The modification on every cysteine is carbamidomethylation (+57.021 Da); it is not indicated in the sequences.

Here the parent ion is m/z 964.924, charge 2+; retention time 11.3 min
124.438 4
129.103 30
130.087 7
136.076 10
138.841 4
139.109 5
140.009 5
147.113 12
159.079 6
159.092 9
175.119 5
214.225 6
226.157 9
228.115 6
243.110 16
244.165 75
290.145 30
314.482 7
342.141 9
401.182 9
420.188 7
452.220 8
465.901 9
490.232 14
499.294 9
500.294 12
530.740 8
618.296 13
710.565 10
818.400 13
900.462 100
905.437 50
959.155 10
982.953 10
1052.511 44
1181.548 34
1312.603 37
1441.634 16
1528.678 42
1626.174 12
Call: ASNQSEMEFSSLQDMPK (0.99)
Chemical formula: C79H125N21O31S2 | Protein: Cell cycle and apoptosis regulator protein 2 (CCAR2, Q8N163) | Species: Homo sapiens | Neutral mass: 1927.833 Da | Residues whose order the peaks leave open: A1-S2, N3-Q4, S11-L12, D14-M15
Peak annotations: y1-H2O = 129.103; y1-NH3 = 130.087; y1 = 147.113; b2 = 159.079; y2-H2O = 226.157; NQ internal = 243.110; y2 = 244.165; b4 = 401.182; y4 = 490.232; y5 = 618.296; y7 = 818.400; y8 = 905.437; y9 = 1052.511; y10 = 1181.548; y11 = 1312.603; y12 = 1441.634; y13 = 1528.678

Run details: The sample under study is from Homo sapiens. Ions fragmented via HCD.